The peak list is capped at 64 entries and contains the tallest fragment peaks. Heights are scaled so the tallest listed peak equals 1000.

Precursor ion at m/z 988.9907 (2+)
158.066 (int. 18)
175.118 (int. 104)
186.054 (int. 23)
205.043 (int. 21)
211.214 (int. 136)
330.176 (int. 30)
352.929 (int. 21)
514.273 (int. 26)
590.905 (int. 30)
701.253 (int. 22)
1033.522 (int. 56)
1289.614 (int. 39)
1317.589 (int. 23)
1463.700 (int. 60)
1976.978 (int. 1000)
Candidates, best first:
1) SGGGVRPGFEGGQMPLFQR [60%]
Identified fragments: 175.118: y1, 514.273: b6, 1033.522: y9, 1317.589: b14, 1463.700: y13, 1976.978: precursor

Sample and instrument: The sample was obtained from Bacillus subtilis subsp. subtilis str. 168. Recorded for this sample: strain: 168. Protein cleavage by trypsin. Measurements were performed with Q Exactive as the instrument.